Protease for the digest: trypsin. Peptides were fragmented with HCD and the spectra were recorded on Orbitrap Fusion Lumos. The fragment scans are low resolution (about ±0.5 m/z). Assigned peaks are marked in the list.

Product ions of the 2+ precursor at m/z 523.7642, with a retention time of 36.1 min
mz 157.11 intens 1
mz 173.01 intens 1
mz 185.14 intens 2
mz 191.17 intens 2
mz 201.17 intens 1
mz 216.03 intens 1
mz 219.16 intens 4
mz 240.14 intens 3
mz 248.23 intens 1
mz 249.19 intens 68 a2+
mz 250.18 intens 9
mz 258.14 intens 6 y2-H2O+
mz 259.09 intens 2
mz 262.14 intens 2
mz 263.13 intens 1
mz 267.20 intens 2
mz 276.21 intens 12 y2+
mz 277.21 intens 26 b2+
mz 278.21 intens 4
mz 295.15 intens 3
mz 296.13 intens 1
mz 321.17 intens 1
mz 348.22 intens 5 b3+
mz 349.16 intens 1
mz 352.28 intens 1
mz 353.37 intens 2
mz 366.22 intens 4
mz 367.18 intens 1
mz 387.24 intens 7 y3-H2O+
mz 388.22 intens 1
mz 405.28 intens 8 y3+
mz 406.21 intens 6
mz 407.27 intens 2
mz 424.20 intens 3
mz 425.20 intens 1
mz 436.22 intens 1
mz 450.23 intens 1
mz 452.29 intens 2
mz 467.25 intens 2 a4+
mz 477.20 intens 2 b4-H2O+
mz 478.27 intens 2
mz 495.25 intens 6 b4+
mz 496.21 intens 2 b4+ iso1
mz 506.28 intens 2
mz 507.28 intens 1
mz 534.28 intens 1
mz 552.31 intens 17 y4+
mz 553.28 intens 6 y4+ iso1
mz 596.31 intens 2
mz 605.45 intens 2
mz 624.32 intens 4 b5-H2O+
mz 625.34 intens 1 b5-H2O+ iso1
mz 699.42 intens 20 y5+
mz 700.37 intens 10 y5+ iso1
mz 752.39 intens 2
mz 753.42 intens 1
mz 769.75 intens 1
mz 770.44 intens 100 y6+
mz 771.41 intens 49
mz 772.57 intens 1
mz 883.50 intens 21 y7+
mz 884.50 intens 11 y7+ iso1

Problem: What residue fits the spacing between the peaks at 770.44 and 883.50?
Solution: Observed difference: 113.06. Matching residue: leucine or isoleucine (L/I). Residue mass: 113.08.

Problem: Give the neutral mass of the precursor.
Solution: 1045.514 Da, i.e. (m/z − 1.00728) × 2.

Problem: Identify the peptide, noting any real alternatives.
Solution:
1. YLAFFEEK (99%)

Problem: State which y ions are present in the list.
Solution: y2, y3, y4, y5, y6 and y7.

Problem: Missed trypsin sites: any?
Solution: Zero missed sites.

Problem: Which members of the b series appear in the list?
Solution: b2, b3 and b4.

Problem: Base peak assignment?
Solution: What appears at m/z 770.44 is y6+, namely the last 6 residues (AFFEEK), charge 1+.